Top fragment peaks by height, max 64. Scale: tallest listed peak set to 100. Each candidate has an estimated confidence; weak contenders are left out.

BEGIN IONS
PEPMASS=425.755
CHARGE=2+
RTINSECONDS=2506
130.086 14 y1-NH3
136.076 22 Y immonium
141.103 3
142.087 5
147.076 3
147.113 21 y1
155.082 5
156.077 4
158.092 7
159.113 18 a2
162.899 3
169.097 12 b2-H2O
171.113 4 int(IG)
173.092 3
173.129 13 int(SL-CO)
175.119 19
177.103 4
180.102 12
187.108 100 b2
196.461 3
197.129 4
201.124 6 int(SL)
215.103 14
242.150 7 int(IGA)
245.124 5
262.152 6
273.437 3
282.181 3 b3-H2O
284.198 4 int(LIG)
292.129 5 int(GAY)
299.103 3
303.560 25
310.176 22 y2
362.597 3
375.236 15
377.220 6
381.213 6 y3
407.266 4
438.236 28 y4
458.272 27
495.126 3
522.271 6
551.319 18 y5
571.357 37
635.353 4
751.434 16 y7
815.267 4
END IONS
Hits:
* VSLIGAYK (confidence 99%)
PTMs: none; Monoisotopic mass: 849.4960 Da; Bond coverage: 7 of 7; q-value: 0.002; Source protein: Procollagen C-endopeptidase enhancer (PCOLCE, F6WZ69); Specificity: one end was not made by the enzyme; Order not fixed by the main ion series: none

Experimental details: The biological material was derived from Equus caballus. Sample conditions: material: dentin. The proteins underwent trypsin digestion. For these measurements the instrument was Q Exactive HF.